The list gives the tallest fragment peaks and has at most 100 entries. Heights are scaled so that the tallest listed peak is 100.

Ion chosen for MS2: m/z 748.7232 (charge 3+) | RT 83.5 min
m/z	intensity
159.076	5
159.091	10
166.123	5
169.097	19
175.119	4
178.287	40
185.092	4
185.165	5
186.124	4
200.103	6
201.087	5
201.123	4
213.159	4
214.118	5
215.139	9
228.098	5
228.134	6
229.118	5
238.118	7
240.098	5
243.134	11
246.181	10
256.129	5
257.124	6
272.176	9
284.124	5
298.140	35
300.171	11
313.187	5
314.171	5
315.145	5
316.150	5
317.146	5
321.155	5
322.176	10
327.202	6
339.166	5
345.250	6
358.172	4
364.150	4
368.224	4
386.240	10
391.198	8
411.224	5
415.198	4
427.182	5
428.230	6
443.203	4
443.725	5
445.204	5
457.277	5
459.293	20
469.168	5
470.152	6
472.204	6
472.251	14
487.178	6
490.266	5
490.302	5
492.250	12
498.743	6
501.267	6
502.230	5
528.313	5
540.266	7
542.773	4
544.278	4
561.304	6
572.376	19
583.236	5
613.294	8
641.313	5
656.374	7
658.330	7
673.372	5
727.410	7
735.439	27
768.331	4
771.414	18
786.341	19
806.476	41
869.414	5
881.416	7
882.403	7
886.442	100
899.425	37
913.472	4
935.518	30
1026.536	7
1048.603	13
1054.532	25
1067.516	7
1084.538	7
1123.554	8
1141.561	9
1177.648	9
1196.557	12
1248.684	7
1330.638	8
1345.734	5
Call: IWQQDDLPAELEAYINVVK
Estimated probability: 0.99
Alternatives: n/a
Modified residues: none; Formula: C103H158N24O32; Calculated monoisotopic mass: 2243.1474 Da; Precursor mass error: +0.2 ppm; Share of listed intensity explained: 43%; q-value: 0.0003; Observed mass: 2243.148 Da
Ion assignments: 806.476: y7; 899.425: b7; 298.140: int PAE; 935.518: y8; 735.439: y6; 459.293: y4; 786.341: b6; 572.376: y5; 1048.603: y9; 1196.557: b10; 300.171: b2; 159.091: immonium W; 246.181: y2; 272.176: a2; 1177.648: y10; 391.198: int YIN; 1248.684: y11; 882.403: b7-NH3; 881.416: b7-H2O; 1067.516: b9; 540.266: int PAELE; 487.178: int QQDD; 428.230: b3; 327.202: int INV; 472.204: int QDDL; 345.250: y3; 490.266: int YINV; 313.187: int NVV; 411.224: int LPAE; 1345.734: y12; 673.372: y12++; 314.171: int AEL; 368.224: y6++; 443.203: int WQQ; 768.331: b6-H2O; 364.150: int EAY

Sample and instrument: Sample from Escherichia coli. Recorded for this sample: run type: fraction series; strain: K12; material: affinity pull-down eluate from cell lysate; genotype: SPA-tagged yacL; treatment: anti-FLAG pull-down, bait YacL; extract: sulfo-SDA crosslinked tryptic peptides, peptide size exclusion fraction; fraction: SEC fraction 08. Digestion enzyme: trypsin. Data acquired on Orbitrap Fusion Lumos.